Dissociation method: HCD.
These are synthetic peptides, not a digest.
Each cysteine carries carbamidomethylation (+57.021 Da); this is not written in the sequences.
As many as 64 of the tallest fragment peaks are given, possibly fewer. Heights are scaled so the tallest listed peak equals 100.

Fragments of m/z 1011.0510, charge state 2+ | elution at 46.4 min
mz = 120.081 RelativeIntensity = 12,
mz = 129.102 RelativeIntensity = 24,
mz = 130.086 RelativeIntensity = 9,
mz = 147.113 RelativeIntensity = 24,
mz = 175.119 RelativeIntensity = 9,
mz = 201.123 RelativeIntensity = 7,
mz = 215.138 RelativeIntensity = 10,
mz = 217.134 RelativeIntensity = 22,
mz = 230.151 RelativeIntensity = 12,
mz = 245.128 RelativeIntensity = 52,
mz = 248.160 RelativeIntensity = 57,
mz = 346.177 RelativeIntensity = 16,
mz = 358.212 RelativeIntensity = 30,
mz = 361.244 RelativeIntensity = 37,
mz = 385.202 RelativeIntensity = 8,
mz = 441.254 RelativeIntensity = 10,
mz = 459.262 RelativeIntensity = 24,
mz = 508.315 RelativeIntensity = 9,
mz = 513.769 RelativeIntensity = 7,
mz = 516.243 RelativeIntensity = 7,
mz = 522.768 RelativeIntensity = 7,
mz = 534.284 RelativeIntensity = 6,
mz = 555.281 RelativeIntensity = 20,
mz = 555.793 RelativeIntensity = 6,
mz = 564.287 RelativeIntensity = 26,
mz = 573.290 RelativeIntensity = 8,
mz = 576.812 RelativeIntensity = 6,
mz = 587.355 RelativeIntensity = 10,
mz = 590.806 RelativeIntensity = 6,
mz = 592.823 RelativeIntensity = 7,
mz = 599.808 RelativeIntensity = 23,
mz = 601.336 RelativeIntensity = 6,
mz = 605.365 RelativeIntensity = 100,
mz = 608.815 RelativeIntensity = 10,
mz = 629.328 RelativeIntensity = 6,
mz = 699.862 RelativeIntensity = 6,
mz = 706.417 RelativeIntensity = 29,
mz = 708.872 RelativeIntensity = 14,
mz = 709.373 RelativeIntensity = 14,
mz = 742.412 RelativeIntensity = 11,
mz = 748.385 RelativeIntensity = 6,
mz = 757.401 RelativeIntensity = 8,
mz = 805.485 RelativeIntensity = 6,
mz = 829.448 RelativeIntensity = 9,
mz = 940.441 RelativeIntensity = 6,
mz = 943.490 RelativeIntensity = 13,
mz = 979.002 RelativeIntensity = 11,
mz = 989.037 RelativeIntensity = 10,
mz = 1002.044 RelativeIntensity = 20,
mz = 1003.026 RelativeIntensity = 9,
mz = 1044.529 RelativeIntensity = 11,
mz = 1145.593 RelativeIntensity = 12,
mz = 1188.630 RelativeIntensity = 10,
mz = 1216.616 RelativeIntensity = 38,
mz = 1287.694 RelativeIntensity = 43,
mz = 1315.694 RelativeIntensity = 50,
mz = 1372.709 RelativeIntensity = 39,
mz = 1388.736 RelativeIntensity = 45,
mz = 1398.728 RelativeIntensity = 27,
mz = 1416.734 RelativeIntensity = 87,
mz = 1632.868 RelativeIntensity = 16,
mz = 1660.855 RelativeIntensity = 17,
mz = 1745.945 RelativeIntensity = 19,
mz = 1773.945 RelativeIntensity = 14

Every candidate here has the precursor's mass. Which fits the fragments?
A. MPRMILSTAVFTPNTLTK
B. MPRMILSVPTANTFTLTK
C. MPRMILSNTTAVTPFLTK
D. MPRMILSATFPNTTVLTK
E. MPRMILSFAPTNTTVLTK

C, which is MPRMILSNTTAVTPFLTK. The counts of b and y ions that match are 10 for A, 10 for B, 25 for C, 10 for D and 10 for E.

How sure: high, 99%
Peak assignments: {"F immonium": 120.08, "y1-H2O+": 129.10, "y1-NH3+": 130.09, "y1+": 147.11, "int. LS": 201.12, "int. LT": 215.14, "int. PF-CO": 217.13, "y2-H2O+": 230.15, "int. PF": 245.13, "y2+": 248.16, "int. TPF": 346.18, "int. PFL": 358.21, "y3+": 361.24, "b3+": 385.20, "int. TPFL": 459.26, "y4+": 508.32, "b9-H2O++": 513.77, "b4+": 516.24, "b9++": 522.77, "b10-H2O++": 564.29, "b10++": 573.29, "y5-H2O+": 587.36, "b11-H2O++": 599.81, "a5+": 601.34, "y5+": 605.37, "b11++": 608.82, "b5+": 629.33, "b13-H2O++": 699.86, "y6+": 706.42, "b13++": 708.87, "b13++ isotope": 709.37, "b6+": 742.41, "b14-H2O++": 748.39, "b14++": 757.40, "y7+": 805.49, "b7+": 829.45, "b8+": 943.49, "parent-H2O++": 1002.04, "b9+": 1044.53, "b10+": 1145.59, "a11+": 1188.63, "b11+": 1216.62, "a12+": 1287.69, "b12+": 1315.69, "a13+": 1388.74, "b13-H2O+": 1398.73, "b13+": 1416.73, "a15+": 1632.87, "b15+": 1660.86, "a16+": 1745.95, "b16+": 1773.95}